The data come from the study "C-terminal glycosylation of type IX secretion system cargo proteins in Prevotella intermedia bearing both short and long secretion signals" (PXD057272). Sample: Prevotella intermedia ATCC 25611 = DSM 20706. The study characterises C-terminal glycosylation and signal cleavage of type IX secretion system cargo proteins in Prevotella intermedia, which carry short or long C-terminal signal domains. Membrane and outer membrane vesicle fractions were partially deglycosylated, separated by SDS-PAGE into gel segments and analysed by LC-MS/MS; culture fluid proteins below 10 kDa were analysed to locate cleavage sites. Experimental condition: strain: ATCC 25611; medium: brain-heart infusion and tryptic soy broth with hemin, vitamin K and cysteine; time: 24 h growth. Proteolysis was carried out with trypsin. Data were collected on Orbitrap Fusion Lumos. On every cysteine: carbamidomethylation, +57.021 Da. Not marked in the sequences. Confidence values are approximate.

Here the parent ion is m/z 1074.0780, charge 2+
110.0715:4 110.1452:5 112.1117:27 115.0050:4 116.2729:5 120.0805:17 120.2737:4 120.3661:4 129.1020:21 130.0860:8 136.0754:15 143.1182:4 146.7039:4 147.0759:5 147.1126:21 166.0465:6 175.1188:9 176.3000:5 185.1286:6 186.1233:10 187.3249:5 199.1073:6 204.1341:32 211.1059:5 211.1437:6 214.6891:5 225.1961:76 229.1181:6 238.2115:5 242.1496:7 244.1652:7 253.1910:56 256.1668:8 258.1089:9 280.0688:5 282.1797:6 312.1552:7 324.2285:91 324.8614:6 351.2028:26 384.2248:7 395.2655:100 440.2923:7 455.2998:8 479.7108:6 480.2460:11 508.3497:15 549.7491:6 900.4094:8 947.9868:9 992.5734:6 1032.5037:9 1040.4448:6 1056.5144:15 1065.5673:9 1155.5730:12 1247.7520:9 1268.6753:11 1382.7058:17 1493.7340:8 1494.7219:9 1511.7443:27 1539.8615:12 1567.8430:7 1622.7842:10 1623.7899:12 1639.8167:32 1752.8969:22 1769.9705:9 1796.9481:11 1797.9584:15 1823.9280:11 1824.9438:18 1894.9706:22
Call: [Delta:H(2)C(2)]-LLAALQENIVRYEQEFGK
Est. probability: 90%
Also possible: none found
Calculated mass: 2146.1423 Da; Mass error: -0.4 ppm; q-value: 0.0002; Measured neutral mass: 2146.141 Da; Order taken from the database: L1-L2, Y12-E13
Peaks accounted for:
mz,ion
112.11,a1
120.08,imm(F)
129.10,y1-H2O
130.09,y1-NH3
136.08,imm(Y)
147.11,y1
185.13,int. LA
186.12,y2-H2O
204.13,y2
225.20,a2
242.15,int. LQ
253.19,b2
256.17,int. LAA
258.11,int. QE
324.23,b3
351.20,y3
384.22,int. AALQ
395.27,b4
480.25,y4
508.35,b5
900.41,y7
947.99,y16²⁺
992.57,b9
1056.51,y8
1065.57,prec-NH3²⁺
1155.57,y9
1247.75,b11
1268.68,y10
1382.71,y11
1493.73,y12-H2O
1494.72,y12-NH3
1511.74,y12
1539.86,b13
1622.78,y13-NH3
1623.79,y13-NH3 iso1
1639.82,y13
1752.90,y14
1796.95,b15
1797.96,b15 iso1
1823.93,y15
1824.94,y15 iso1
1894.97,y16